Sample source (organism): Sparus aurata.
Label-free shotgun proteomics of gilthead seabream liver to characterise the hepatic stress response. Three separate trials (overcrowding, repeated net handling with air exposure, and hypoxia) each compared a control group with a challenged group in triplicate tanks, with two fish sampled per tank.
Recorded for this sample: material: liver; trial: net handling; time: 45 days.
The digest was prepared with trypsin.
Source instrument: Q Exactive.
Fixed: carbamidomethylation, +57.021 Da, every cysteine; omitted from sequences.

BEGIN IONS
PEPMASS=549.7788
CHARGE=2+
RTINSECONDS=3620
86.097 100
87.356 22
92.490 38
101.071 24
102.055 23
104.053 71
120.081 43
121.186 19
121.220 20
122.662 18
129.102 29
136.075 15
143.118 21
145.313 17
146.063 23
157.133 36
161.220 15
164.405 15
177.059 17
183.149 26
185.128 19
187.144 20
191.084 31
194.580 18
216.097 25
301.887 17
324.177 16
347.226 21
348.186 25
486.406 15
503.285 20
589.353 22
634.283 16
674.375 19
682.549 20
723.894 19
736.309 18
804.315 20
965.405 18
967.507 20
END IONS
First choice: MSQYLESLK, probability 0.90
Formula: C48H79N11O16S
Calculated monoisotopic mass: 1097.5427 Da
Explained intensity: 36%
Bonds covered: 3 of 8
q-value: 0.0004
Protein: NADH-cytochrome b5 reductase (CYB5R3, A0A671XFI9)
Residues: 148-156
Taxon: Sparus aurata
Stretches of unproven order: S2-Y4, L5-E6, S7-K9
Fragment matches:
m/z 347.226: y(3) +SLK
m/z 589.353: y(5) +LE
m/z 967.507: y(8) +SQY
m/z 129.102: y(1)-H2O
m/z 191.084: a(2)
m/z 86.097: immonium L/I
m/z 101.071: immonium Q
m/z 102.055: immonium E
m/z 104.053: immonium M
m/z 136.075: immonium Y